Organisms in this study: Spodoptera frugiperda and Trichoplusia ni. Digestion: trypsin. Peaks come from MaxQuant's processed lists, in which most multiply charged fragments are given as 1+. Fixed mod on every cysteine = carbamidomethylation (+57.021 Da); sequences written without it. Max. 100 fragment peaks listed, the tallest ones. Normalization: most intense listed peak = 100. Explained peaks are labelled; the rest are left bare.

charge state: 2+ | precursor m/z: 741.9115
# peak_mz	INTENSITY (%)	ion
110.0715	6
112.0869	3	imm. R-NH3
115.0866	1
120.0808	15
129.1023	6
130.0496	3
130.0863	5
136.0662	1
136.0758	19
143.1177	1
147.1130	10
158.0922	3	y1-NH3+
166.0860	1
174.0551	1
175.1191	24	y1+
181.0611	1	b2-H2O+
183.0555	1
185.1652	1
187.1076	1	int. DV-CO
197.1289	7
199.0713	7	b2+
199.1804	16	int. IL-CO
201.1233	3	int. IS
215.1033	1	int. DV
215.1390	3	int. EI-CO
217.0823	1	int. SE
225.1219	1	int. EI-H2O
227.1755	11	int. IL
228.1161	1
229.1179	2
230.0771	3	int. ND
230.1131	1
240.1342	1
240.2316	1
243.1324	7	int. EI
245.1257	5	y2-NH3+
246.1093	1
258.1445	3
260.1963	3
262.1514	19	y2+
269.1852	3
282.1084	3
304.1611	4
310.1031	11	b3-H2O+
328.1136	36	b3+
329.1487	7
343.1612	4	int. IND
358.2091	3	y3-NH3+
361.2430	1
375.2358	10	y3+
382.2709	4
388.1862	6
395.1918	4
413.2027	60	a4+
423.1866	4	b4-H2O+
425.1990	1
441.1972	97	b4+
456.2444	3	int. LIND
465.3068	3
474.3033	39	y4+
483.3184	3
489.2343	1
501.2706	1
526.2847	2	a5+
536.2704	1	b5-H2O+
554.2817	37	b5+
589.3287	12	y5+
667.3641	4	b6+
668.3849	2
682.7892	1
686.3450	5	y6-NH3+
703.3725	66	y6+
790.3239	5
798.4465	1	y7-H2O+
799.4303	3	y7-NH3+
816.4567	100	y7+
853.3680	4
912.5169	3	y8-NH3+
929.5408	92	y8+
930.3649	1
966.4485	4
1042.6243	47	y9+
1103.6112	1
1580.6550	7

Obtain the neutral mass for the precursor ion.
The m/z less the proton mass (1.00728), all multiplied by 2, is 1481.808 Da.

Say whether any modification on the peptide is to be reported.
Yes. Modification list: cyclisation to pyroglutamate on the N-terminus.

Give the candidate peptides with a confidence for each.
1. [Gln->pyro-Glu]-QSEILLINDVISR | confident